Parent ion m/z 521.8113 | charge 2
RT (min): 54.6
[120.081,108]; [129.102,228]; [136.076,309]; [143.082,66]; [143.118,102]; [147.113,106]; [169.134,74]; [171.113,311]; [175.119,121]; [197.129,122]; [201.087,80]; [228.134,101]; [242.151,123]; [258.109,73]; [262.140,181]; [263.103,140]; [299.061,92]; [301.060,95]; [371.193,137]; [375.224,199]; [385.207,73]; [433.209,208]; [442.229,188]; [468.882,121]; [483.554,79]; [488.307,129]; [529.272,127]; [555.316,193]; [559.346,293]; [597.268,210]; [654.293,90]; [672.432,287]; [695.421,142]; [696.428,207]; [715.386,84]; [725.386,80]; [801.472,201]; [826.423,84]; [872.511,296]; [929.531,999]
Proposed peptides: {"IGAEIAIIDK": 0.99}
Mods: none | Molecular formula: C47H83N11O15 | Monoisotopic mass: 1041.6070 Da | Share of listed intensity explained: 58% | Observed mass: 1041.608 Da | Residues the ladder does not order: none
Fragment annotation: y1 147.113, y2 262.140, y3 375.224, y4 488.307, y5 559.346, y6 672.432, y7 801.472, y8 872.511, y9 929.531, b2 171.113, b3 242.151, b4 371.193, b6 555.316, y1-H2O 129.102, a2 143.118, internal AE 201.087, internal GAE 258.109, internal AEIA 385.207

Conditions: The sample derives from Moorella thermoacetica ATCC 39073. Sample conditions: strain: ATCC 39073. Digestion: trypsin. Mass spectrometer Orbitrap Fusion Lumos, fragmentation HCD.